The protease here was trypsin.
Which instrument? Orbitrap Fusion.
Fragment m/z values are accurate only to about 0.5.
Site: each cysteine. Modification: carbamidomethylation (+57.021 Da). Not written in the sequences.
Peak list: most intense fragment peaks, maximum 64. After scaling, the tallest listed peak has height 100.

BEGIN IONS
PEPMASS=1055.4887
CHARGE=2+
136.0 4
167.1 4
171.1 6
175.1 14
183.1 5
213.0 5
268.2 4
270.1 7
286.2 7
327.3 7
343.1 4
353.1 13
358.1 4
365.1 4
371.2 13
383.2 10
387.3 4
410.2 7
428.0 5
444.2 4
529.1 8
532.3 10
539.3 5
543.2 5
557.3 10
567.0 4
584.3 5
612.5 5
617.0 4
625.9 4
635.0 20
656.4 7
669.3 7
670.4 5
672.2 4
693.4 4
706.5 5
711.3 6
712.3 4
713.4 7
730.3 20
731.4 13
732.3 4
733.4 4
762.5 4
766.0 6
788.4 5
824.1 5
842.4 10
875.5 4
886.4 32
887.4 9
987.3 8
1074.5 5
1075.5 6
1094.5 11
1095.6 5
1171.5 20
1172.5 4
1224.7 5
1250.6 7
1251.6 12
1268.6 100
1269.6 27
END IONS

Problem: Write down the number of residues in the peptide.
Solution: 23 amino acid residues.

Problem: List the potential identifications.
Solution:
#1 LGDPDGTGEPPSTPSGLGAGGDR [high, 99%]

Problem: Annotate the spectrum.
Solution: y14+ 1268.6; y10+ 886.4; y14+ iso1 1269.6; y13+ 1171.5; y14++ 635.0; y1+ 175.1; y14-NH3+ 1251.6; b9+ 842.4; b4+ 383.2; y6+ 532.3; y10+ iso1 887.4; y11+ 987.3; y14-H2O+ 1250.6; b7+ 656.4; b8+ 713.4; b3+ 286.2; b2+ 171.1; b13+ 1224.7; y12+ 1074.5; y13+ iso1 1172.5; y4-NH3+ 387.3; b3-H2O+ 268.2

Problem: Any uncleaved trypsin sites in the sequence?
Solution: No missed sites.

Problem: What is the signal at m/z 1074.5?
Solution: That's y12+ at m/z 1074.5, in other words the last 12 residues (STPSGLGAGGDR), charge 1+.